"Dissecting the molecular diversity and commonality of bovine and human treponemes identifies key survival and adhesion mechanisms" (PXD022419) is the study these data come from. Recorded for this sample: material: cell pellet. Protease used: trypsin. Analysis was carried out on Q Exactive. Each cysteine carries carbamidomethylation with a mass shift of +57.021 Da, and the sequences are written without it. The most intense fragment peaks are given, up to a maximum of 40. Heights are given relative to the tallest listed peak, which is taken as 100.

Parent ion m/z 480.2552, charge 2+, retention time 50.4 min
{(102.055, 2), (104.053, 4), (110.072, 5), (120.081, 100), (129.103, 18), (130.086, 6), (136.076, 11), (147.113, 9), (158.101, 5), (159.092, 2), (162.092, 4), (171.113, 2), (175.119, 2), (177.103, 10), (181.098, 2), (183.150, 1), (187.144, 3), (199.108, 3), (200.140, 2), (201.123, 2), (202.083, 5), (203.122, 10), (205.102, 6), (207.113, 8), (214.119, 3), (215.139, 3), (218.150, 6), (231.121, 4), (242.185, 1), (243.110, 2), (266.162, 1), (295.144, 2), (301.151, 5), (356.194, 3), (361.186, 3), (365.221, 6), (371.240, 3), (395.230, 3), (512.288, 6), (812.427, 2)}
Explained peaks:
| m/z | ion |
|---|---|
| 120.081 | immonium F |
| 129.103 | y1-H2O |
| 147.113 | y1 |
| 207.113 | a2 |
| 512.288 | y4 |
| 130.086 | y1-NH3 |
| 218.150 | y2 |
| 365.221 | y3 |
| 202.083 | int SN |
| 301.151 | int SNV |
| 361.186 | int NVF |
| 214.119 | int NV |
| 200.140 | y2-H2O |
| 812.427 | y7 |
| 201.123 | y2-NH3 |
| 295.144 | int FF |
Top candidate: FSNVFFAK
Assignment confidence: almost certain
Mods: none
Elemental formula: C48H66N10O11
Theoretical neutral mass: 958.4913 Da
Error: +4.8 ppm
Matched intensity: 66%
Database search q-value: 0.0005
Neutral mass: 958.496 Da
Stretches of unproven order: S2-V4